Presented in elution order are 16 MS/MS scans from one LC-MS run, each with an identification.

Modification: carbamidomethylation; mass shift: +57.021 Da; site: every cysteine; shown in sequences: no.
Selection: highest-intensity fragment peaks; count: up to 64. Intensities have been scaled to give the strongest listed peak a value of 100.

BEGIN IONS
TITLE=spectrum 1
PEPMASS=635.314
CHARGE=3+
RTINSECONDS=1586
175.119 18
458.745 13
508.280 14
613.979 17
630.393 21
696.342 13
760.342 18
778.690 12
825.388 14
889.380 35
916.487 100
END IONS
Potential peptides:
- RQM(ox)QAEEVGGGDKEVVR (0.90)
Modified residues: oxidation on M3
Monoisotopic mass: 1902.9218 Da
Interpreted peaks: 175.119 -> y1 | 458.745 -> y9++ | 508.280 -> y10++ | 613.979 -> prec-CH4SO+++ | 630.393 -> y5 | 696.342 -> b6-CH4SO | 760.342 -> b6 | 825.388 -> b7-CH4SO | 889.380 -> b7 | 916.487 -> y9

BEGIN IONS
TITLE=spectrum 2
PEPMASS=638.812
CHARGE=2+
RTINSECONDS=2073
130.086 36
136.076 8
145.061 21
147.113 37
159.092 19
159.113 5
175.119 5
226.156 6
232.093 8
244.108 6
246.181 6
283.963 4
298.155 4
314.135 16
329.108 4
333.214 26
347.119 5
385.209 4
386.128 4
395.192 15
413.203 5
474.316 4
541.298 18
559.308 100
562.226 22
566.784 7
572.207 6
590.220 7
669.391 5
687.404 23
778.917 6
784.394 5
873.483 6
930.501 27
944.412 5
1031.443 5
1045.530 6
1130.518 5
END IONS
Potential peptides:
- SGSDGWKPESVK (0.99)
Modified residues: none
Monoisotopic mass: 1275.6095 Da
Interpreted peaks: 130.086 -> y1-NH3 | 145.061 -> b2 | 147.113 -> y1 | 159.092 -> imm W | 226.156 -> int(KP) | 232.093 -> b3 | 244.108 -> int(GW) | 246.181 -> y2 | 314.135 -> int(PES) | 329.108 -> b4-H2O | 333.214 -> y3 | 347.119 -> b4 | 386.128 -> b5-H2O | 413.203 -> int(PESV) | 541.298 -> y5-H2O | 559.308 -> y5 | 562.226 -> a6 | 566.784 -> y10++ | 572.207 -> b6-H2O | 590.220 -> b6 | 669.391 -> y6-H2O | 687.404 -> y6 | 873.483 -> y7 | 930.501 -> y8 | 944.412 -> b9 | 1031.443 -> b10 | 1045.530 -> y9 | 1130.518 -> b11

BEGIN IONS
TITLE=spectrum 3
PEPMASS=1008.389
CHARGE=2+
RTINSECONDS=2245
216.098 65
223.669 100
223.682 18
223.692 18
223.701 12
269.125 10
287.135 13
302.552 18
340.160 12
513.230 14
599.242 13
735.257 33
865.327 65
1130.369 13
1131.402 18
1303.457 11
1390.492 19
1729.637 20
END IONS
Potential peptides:
- TGGAPGGGASGDGEDDDSHDEL (0.90)
Modified residues: none
Monoisotopic mass: 2014.7624 Da
Interpreted peaks: 216.098 -> b3 | 269.125 -> b4-H2O | 287.135 -> b4 | 340.160 -> int(PGGGA) | 513.230 -> y4 | 865.327 -> y18++ | 1131.402 -> y10 | 1303.457 -> y12 | 1390.492 -> y13 | 1729.637 -> y18

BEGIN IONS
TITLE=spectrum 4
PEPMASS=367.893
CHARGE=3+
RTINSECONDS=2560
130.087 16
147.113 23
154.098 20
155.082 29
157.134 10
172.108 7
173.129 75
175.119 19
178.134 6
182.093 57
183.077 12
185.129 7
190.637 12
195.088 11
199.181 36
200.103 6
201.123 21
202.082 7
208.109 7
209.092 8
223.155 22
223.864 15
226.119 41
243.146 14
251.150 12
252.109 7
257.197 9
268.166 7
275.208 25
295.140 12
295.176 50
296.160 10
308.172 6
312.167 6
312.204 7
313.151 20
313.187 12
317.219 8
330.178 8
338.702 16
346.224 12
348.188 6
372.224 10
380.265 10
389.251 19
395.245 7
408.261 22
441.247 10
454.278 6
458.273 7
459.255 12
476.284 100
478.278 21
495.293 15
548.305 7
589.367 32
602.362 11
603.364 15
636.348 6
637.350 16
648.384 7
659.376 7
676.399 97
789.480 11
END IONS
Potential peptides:
- QALISLSNKK (0.99)
Modified residues: none
Monoisotopic mass: 1100.6554 Da
Interpreted peaks: 130.087 -> y1-NH3 | 147.113 -> y1 | 157.134 -> int(AL-CO) | 172.108 -> a2 | 173.129 -> int(IS-CO) | 182.093 -> b2-H2O | 183.077 -> b2-NH3 | 185.129 -> int(AL) | 200.103 -> b2 | 201.123 -> int(IS) | 202.082 -> int(SN) | 243.146 -> int(NK) | 257.197 -> y2-H2O | 275.208 -> y2 | 295.176 -> b3-H2O | 296.160 -> b3-NH3 | 312.167 -> int(SNK-H2O) | 313.187 -> b3 | 330.178 -> int(SNK) | 338.702 -> y6++ | 372.224 -> y3-NH3 | 389.251 -> y3 | 395.245 -> y7++ | 408.261 -> b4-H2O | 458.273 -> y4-H2O | 459.255 -> y4-NH3 | 476.284 -> y4 | 478.278 -> b9++ | 495.293 -> b5-H2O | 589.367 -> y5 | 659.376 -> y6-NH3 | 676.399 -> y6 | 789.480 -> y7

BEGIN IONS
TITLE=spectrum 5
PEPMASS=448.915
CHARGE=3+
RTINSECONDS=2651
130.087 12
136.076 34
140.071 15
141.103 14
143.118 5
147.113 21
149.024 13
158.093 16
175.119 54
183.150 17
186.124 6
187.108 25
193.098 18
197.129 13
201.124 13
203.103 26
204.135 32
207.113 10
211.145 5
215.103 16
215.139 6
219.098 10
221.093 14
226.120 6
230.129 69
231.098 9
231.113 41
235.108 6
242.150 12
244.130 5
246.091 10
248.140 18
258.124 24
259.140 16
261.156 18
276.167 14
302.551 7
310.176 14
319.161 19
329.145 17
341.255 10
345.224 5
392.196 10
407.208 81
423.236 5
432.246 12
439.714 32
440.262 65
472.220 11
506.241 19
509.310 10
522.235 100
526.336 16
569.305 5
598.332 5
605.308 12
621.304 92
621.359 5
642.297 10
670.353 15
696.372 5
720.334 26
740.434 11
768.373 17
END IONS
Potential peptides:
- KVLQGVDVNMNK (0.90)
Modified residues: none
Monoisotopic mass: 1343.7231 Da
Interpreted peaks: 130.087 -> y1-NH3 | 147.113 -> y1 | 211.145 -> b2-NH3 | 244.130 -> y2-NH3 | 261.156 -> y2 | 341.255 -> b3 | 392.196 -> y3 | 506.241 -> y4 | 509.310 -> b5-NH3 | 526.336 -> b5 | 605.308 -> y5 | 720.334 -> y6 | 740.434 -> b7

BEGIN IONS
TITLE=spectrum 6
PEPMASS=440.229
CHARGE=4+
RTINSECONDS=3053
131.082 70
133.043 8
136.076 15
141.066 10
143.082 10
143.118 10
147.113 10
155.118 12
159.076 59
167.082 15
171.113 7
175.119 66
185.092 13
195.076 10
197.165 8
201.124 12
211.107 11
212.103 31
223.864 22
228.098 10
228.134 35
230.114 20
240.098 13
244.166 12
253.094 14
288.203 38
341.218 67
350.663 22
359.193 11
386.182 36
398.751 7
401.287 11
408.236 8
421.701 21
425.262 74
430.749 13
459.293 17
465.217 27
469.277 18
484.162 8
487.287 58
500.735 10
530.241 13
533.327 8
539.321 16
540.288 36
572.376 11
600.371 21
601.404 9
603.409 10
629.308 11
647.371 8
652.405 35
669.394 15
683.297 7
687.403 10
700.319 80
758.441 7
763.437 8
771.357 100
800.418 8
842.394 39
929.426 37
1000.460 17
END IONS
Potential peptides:
- KLSSALSAASAACDHIR (0.99)
Modified residues: only the fixed ones
Monoisotopic mass: 1756.8890 Da
Interpreted peaks: 131.082 -> int(SA-CO) | 133.043 -> imm C(cam) | 141.066 -> int(SA-H2O) | 143.082 -> int(AA) | 159.076 -> int(SA) | 175.119 -> y1 | 201.124 -> int(LS) | 212.103 -> int(SAA-H2O) | 230.114 -> int(SAA) | 253.094 -> int(DH) | 288.203 -> y2 | 350.663 -> y5++ | 359.193 -> int(LSSA) | 386.182 -> y6++ | 408.236 -> y3-NH3 | 421.701 -> y7++ | 425.262 -> y3 | 459.293 -> a5 | 465.217 -> y8++ | 469.277 -> b5-H2O | 484.162 -> int(ACDH) | 487.287 -> b5 | 500.735 -> y9++ | 540.288 -> y4 | 572.376 -> a6 | 600.371 -> b6 | 669.394 -> b7-H2O | 683.297 -> y5-NH3 | 687.403 -> b7 | 700.319 -> y5 | 758.441 -> b8 | 771.357 -> y6 | 842.394 -> y7 | 929.426 -> y8 | 1000.460 -> y9

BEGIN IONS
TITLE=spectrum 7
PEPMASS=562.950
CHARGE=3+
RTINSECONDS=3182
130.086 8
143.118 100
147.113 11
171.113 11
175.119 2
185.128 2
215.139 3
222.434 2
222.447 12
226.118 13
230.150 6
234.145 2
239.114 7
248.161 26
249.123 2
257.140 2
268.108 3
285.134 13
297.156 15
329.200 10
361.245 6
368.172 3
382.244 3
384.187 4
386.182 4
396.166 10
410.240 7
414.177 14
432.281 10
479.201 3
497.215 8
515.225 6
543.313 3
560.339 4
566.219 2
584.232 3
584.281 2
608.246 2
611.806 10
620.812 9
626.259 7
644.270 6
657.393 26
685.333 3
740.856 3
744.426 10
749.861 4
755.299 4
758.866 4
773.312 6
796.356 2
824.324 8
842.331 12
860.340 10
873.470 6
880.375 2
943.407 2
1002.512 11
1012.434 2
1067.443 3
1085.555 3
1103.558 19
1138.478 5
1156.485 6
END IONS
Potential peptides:
- GIEFHTEESPQAITK (0.99)
Modified residues: none
Monoisotopic mass: 1685.8261 Da
Interpreted peaks: 130.086 -> y1-NH3 | 143.118 -> a2 | 147.113 -> y1 | 171.113 -> b2 | 185.128 -> int(AI) | 215.139 -> int(IT) | 226.118 -> int(PQ) | 230.150 -> y2-H2O | 239.114 -> int(HT) | 248.161 -> y2 | 257.140 -> int(FH-CO) | 285.134 -> int(FH) | 297.156 -> int(PQA) | 329.200 -> y6++ | 361.245 -> y3 | 368.172 -> int(FHT-H2O) | 384.187 -> int(SPQA) | 386.182 -> int(FHT) | 396.166 -> int(EFH-H2O) | 410.240 -> int(PQAI) | 414.177 -> int(EFH) | 432.281 -> y4 | 515.225 -> int(EFHT) | 543.313 -> y5-NH3 | 560.339 -> y5 | 584.281 -> b5 | 611.806 -> y11-H2O++ | 620.812 -> y11++ | 657.393 -> y6 | 685.333 -> b6 | 744.426 -> y7 | 749.861 -> y13-H2O++ | 758.866 -> y13++ | 796.356 -> b7-H2O | 873.470 -> y8 | 943.407 -> b8 | 1002.512 -> y9 | 1012.434 -> b9-H2O | 1085.555 -> y10-H2O | 1103.558 -> y10

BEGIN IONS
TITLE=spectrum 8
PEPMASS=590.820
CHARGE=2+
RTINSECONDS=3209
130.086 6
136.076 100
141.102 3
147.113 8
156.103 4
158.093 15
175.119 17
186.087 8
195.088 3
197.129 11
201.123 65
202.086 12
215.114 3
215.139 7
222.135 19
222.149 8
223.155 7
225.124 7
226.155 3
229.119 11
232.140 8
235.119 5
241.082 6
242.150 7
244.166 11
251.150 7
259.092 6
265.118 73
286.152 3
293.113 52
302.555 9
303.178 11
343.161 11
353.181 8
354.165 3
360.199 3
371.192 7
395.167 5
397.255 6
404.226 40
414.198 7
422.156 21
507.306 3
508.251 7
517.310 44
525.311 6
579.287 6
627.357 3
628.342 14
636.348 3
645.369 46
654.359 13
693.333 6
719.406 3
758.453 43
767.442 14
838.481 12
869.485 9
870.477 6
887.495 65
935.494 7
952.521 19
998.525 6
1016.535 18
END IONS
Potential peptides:
- DINALEQHIK (0.99)
Modified residues: none
Monoisotopic mass: 1179.6248 Da
Interpreted peaks: 130.086 -> y1-NH3 | 147.113 -> y1 | 201.123 -> a2 | 229.119 -> b2 | 343.161 -> b3 | 353.181 -> int(LEQ-H2O) | 371.192 -> int(LEQ) | 395.167 -> int(EQH) | 397.255 -> y3 | 414.198 -> b4 | 507.306 -> y4-H2O | 508.251 -> int(LEQH) | 525.311 -> y4 | 636.348 -> y5-H2O | 654.359 -> y5 | 767.442 -> y6 | 838.481 -> y7 | 935.494 -> y8-NH3 | 952.521 -> y8

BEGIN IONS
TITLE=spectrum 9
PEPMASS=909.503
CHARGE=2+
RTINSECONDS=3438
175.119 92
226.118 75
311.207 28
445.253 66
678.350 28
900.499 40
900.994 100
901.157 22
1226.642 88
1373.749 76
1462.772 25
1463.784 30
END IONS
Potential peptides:
- GPALPRPNQTVLEAQAR (0.90)
Modified residues: none
Monoisotopic mass: 1816.9908 Da
Interpreted peaks: 175.119 -> y1 | 226.118 -> b3 | 445.253 -> y4 | 900.499 -> prec-H2O++ | 900.994 -> prec-NH3++ | 1226.642 -> y11 | 1373.749 -> b13 | 1462.772 -> y13-NH3 | 1463.784 -> y13-NH3 13C

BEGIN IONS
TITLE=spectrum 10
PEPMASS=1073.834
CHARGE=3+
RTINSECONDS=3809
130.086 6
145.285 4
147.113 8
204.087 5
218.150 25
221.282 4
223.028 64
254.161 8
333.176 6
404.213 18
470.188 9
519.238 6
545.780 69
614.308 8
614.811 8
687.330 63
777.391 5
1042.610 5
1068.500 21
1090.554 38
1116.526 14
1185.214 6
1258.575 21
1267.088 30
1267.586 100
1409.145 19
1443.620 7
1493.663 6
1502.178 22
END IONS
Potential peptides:
- RPRPPWNADHPVEYIQCDVSDPADADAK (0.90)
Modified residues: only the fixed ones
Monoisotopic mass: 3218.4840 Da
Interpreted peaks: 130.086 -> y1-NH3 | 147.113 -> y1 | 218.150 -> y2 | 254.161 -> b2 | 333.176 -> y3 | 404.213 -> y4 | 470.188 -> int(PADAD) | 519.238 -> y5 | 545.780 -> b9++ | 614.308 -> b10++ | 614.811 -> b10++ 13C | 687.330 -> y7 | 1090.554 -> b9 | 1116.526 -> b18++ | 1258.575 -> b21-NH3++ | 1267.088 -> b21++

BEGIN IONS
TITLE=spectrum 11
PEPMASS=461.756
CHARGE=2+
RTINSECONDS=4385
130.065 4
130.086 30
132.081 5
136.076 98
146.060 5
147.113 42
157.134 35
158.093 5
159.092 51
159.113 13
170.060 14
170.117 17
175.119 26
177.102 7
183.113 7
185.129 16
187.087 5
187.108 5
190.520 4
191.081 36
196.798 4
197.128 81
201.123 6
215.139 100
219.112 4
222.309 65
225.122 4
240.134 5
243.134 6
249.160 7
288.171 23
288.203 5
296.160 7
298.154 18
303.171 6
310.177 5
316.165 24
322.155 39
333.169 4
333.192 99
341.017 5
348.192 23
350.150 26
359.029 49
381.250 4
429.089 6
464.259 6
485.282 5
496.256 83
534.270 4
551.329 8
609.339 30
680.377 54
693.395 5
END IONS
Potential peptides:
- EIALYWK (0.95)
Modified residues: none
Monoisotopic mass: 921.4960 Da
Interpreted peaks: 130.086 -> y1-NH3 | 136.076 -> imm Y | 147.113 -> y1 | 157.134 -> int(IA-CO) | 159.092 -> imm W | 185.129 -> int(IA) | 215.139 -> a2 | 225.122 -> b2-H2O | 243.134 -> b2 | 296.160 -> b3-H2O | 316.165 -> y2-NH3 | 322.155 -> int(YW-CO) | 333.192 -> y2 | 348.192 -> int(ALY) | 350.150 -> int(YW) | 496.256 -> y3 | 534.270 -> int(ALYW) | 609.339 -> y4 | 680.377 -> y5

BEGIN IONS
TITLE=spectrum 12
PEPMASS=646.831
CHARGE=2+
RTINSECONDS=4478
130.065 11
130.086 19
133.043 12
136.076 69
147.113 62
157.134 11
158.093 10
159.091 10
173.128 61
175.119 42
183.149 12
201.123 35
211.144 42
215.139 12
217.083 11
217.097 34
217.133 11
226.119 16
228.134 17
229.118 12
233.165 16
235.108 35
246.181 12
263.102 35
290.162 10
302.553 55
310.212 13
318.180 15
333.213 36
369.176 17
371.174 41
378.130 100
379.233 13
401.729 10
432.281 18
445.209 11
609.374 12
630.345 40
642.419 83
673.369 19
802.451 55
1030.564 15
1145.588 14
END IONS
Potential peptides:
- FDDLCPIVSVK (0.99)
Modified residues: only the fixed ones
Monoisotopic mass: 1291.6482 Da
Interpreted peaks: 130.086 -> y1-NH3 | 133.043 -> imm C(cam) | 147.113 -> y1 | 183.149 -> int(PI-CO) | 201.123 -> int(DL-CO) | 211.144 -> int(PI) | 229.118 -> int(DL) | 235.108 -> a2 | 246.181 -> y2 | 263.102 -> b2 | 310.212 -> int(PIV) | 333.213 -> y3 | 371.174 -> int(LCP) | 378.130 -> b3 | 401.729 -> y7++ | 432.281 -> y4 | 642.419 -> y6 | 802.451 -> y7 | 1030.564 -> y9 | 1145.588 -> y10

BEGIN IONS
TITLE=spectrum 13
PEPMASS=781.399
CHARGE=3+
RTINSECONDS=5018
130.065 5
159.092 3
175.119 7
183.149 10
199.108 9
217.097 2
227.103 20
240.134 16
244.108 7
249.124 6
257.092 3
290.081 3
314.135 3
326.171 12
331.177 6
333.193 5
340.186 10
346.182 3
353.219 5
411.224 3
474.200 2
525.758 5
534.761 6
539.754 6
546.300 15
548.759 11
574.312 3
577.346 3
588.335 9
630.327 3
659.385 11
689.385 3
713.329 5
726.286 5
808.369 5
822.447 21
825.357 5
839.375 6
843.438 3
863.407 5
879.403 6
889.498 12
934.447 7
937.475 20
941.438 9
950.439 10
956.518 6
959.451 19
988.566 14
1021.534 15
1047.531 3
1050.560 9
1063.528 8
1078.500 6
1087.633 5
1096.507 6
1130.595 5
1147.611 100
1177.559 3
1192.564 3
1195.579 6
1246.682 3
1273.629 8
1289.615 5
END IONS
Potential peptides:
- EKLCEAIDHVPLDYLTVGNR (0.99)
Modified residues: only the fixed ones
Monoisotopic mass: 2341.1736 Da
Interpreted peaks: 175.119 -> y1 | 240.134 -> b2-H2O | 290.081 -> int(CE) | 326.171 -> int(PLD) | 346.182 -> y3 | 353.219 -> b3-H2O | 474.200 -> int(LCEA) | 539.754 -> b9-H2O++ | 546.300 -> y5 | 548.759 -> b9++ | 574.312 -> y10++ | 659.385 -> y6 | 713.329 -> b6-H2O | 822.447 -> y7 | 937.475 -> y8 | 941.438 -> b8-H2O | 959.451 -> b8 | 1050.560 -> y9 | 1078.500 -> b9-H2O | 1096.507 -> b9 | 1130.595 -> y10-NH3 | 1147.611 -> y10 | 1177.559 -> b10-H2O | 1195.579 -> b10 | 1246.682 -> y11

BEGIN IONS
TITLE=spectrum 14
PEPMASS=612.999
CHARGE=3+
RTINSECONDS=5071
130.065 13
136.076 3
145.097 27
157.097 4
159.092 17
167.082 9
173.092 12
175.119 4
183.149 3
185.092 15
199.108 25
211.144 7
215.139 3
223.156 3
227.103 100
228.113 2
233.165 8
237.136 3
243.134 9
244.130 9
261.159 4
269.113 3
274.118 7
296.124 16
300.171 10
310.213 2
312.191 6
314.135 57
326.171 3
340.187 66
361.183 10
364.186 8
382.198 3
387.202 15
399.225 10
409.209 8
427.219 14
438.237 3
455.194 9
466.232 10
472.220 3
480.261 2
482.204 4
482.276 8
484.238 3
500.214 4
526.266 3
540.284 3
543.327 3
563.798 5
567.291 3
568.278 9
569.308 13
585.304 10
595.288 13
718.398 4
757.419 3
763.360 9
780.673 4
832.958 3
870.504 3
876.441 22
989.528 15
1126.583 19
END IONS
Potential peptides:
- TAAGTPLVHILSLSDGER (0.99)
Modified residues: none
Monoisotopic mass: 1835.9741 Da
Interpreted peaks: 145.097 -> a2 | 173.092 -> b2 | 175.119 -> y1 | 244.130 -> b3 | 361.183 -> y3 | 563.798 -> y10++ | 718.398 -> y13++ | 763.360 -> y7 | 832.958 -> y16++ | 876.441 -> y8 | 989.528 -> y9 | 1126.583 -> y10

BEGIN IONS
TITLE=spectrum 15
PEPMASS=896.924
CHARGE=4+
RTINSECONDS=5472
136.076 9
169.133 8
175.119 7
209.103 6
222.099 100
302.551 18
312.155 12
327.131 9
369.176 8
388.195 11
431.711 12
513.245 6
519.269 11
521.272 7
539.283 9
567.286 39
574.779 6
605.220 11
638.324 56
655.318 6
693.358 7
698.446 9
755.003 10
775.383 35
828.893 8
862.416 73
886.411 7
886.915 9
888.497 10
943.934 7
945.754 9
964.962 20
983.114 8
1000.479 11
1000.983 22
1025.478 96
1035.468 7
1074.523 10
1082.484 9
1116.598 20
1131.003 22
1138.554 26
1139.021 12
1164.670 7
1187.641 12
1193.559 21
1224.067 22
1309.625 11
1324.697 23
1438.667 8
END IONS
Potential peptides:
- LGGPVDVLHLDAHPDNYDAFEGNIYSHASSFAR (0.99)
Modified residues: none
Monoisotopic mass: 3583.6757 Da
Interpreted peaks: 136.076 -> imm Y | 175.119 -> y1 | 209.103 -> int(AH) | 312.155 -> int(PVD) | 327.131 -> int(PDN) | 369.176 -> int(GPVD) | 388.195 -> y7++ | 431.711 -> y8++ | 513.245 -> y9++ | 521.272 -> b6-H2O | 539.283 -> b6 | 567.286 -> y5 | 605.220 -> int(PDNYD) | 638.324 -> y6 | 655.318 -> y12++ | 775.383 -> y7 | 828.893 -> y15++ | 862.416 -> y8 | 886.411 -> y16++ | 886.915 -> y16++ 13C | 888.497 -> b9 | 964.962 -> b18++ | 983.114 -> b27+++ | 1000.479 -> b19++ | 1000.983 -> b19++ 13C | 1025.478 -> y9 | 1082.484 -> y19++ | 1116.598 -> b11 | 1131.003 -> y20++ | 1138.554 -> y10 | 1187.641 -> b12 | 1224.067 -> b23++ | 1309.625 -> y12 | 1324.697 -> b13 | 1438.667 -> y13

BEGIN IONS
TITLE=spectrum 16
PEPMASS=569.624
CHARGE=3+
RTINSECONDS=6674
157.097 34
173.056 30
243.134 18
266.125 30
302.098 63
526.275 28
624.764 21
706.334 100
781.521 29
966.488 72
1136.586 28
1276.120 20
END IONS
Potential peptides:
- GVGDELAVFLHQYMK (0.90)
Modified residues: none
Monoisotopic mass: 1705.8498 Da
Interpreted peaks: 157.097 -> b2 | 173.056 -> int(GD) | 243.134 -> int(EL) | 266.125 -> int(HQ) | 302.098 -> int(GDE) | 526.275 -> int(FLHQ) | 706.334 -> y5 | 966.488 -> y7 | 1136.586 -> y9

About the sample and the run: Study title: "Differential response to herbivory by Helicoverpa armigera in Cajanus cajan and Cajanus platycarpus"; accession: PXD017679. Sample species: Cajanus cajan. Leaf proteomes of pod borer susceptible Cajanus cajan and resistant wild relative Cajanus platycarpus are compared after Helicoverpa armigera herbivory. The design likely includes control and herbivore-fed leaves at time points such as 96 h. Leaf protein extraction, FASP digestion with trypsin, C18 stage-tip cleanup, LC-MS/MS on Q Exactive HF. Conditions of this sample: material: leaf. Peptides were produced with trypsin as the protease. The mass spectrometer used for acquisition was Q Exactive HF.